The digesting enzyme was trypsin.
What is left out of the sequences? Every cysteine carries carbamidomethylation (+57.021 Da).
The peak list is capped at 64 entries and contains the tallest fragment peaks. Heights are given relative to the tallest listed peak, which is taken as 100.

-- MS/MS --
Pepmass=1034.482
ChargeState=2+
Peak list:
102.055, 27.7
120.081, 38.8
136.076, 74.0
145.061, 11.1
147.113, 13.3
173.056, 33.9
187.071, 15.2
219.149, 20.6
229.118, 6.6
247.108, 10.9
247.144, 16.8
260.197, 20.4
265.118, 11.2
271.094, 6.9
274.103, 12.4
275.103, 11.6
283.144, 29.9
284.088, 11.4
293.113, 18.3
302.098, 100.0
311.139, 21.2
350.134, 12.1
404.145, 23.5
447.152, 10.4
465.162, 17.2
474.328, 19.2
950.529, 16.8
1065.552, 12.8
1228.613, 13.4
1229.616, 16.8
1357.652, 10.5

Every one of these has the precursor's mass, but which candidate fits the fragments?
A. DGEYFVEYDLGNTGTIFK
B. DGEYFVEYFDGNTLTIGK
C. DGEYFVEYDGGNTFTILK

C. Ion types: b and y; matched: 8 for A, 7 for B and 10 for C.

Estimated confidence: 99%
Interpreted peaks: 102.055 E immonium | 120.081 F immonium | 136.076 Y immonium | 145.061 a2 | 147.113 y1 | 173.056 b2 | 187.071 int GE | 219.149 int FV-28 | 229.118 int VE | 247.144 int FV | 260.197 y2 | 265.118 int EY-28 | 274.103 a3 | 275.103 int EY-18 | 283.144 int YF-28 | 284.088 b3-18 | 293.113 int EY | 302.098 b3 | 311.139 int YF | 350.134 int GEY | 447.152 b4-18 | 465.162 b4 | 474.328 y4 | 950.529 y9 | 1065.552 y10 | 1228.613 y11 | 1229.616 y11 isotope | 1357.652 y12